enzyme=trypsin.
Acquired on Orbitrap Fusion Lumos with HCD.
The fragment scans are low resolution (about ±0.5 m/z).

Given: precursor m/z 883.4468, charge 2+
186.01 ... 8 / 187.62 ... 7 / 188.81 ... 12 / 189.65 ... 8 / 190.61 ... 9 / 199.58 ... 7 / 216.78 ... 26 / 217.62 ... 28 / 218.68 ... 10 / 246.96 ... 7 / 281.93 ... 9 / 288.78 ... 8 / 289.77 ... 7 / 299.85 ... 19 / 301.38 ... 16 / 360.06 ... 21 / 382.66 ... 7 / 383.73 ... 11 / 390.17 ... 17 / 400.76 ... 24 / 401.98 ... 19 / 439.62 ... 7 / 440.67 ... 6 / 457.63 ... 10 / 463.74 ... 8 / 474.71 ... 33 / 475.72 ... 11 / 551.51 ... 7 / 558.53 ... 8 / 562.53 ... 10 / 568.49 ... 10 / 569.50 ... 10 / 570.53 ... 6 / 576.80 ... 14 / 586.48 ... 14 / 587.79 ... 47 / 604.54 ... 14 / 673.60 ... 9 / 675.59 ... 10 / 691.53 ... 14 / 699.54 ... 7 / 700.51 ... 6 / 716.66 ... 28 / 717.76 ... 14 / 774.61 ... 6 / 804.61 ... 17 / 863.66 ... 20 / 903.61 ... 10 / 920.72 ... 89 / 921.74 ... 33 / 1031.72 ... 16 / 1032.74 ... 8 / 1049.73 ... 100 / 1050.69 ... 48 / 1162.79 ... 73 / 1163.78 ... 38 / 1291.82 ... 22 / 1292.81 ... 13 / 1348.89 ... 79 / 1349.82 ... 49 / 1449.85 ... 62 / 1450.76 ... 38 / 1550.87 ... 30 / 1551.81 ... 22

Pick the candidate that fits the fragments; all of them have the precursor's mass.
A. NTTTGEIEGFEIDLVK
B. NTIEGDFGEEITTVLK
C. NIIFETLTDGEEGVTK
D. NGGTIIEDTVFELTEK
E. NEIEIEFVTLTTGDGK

A.

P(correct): 99%
Labelled peaks:
| m/z | ion |
|---|---|
| 586.48 | b6-H2O |
| 604.54 | b6 |
| 716.66 | y6 |
| 717.76 | y6 isotope |
| 863.66 | y7 |
| 903.61 | b9 |
| 920.72 | y8 |
| 921.74 | y8 isotope |
| 1031.72 | y9-H2O |
| 1049.73 | y9 |
| 1162.79 | y10 |
| 1163.78 | y10 isotope |
| 1291.82 | y11 |
| 1292.81 | b12 |
| 1348.89 | y12 |
| 1349.82 | y12 isotope |
| 1449.85 | y13 |
| 1450.76 | y13 isotope |
| 1550.87 | y14 |
| 1551.81 | y14 isotope |